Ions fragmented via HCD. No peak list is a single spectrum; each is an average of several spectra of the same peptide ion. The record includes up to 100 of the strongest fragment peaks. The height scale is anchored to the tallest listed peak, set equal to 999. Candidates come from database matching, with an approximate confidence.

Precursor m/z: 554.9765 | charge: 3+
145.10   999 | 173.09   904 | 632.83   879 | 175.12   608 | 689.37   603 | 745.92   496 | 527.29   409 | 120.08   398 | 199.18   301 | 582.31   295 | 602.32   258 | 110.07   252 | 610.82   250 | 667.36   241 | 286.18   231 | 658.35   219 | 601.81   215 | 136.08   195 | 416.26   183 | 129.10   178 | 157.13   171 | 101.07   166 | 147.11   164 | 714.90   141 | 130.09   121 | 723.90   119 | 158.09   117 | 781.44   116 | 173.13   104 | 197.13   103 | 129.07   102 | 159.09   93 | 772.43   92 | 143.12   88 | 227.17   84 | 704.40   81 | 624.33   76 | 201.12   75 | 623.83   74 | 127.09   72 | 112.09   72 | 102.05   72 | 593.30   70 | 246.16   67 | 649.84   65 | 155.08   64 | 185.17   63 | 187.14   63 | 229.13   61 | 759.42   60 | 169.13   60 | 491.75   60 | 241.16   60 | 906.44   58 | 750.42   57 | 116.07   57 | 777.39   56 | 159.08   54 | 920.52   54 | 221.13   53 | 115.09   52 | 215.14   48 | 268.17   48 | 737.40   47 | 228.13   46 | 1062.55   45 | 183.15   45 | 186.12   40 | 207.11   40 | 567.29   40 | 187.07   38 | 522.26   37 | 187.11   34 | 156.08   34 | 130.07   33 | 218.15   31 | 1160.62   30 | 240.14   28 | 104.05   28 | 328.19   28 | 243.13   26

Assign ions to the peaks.
m/z 175.12: y1 +R
m/z 246.16: y2 +A
m/z 416.26: y4 +GI
m/z 567.29: y5 +E[Cation:Na]
m/z 582.31: y12++
m/z 632.83: y13++ +T
m/z 689.37: y14++ +I
m/z 745.92: y15++ +L
m/z 781.44: y16++ +A
m/z 173.09: b2 +TA
m/z 286.18: b3 +L
m/z 158.09: y1-NH3
m/z 229.13: y2-NH3
m/z 777.39: y8-NH3
m/z 623.83: y13-H2O++
m/z 772.43: y16-H2O++
m/z 155.08: b2-H2O
m/z 268.17: b3-H2O
m/z 145.10: a2
m/z 129.07: internal-GA
m/z 159.08: internal-TG
m/z 187.14: internal-IT-CO
m/z 197.13: internal-IT-H2O
m/z 199.18: internal-LI-CO
m/z 215.14: internal-IT
m/z 227.17: internal-LI
m/z 228.13: internal-GIG
m/z 101.07: Imm-Q
m/z 112.09: Imm-R-NH3
m/z 624.33: y13-H2O++ M+1

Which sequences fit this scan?
TALITGALQGIGEGIAR with a sodium ion in place of a proton (+21.982 Da) (unlocalised) 0.85; alternatively TAILNWSRKM[Oxidation]ALSR 0.10

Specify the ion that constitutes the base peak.
m/z 145.10 is identified as a2, representing the first 2 residues (TA), charge 1+, minus CO.

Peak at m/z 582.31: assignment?
m/z 582.31: y12++, the last 12 residues (GALQGIGEGIAR), charge 2+.

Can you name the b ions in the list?
b2 and b3.

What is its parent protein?
Oxidoreductase UcpA (ucpA, P37440), residues 8 to 24.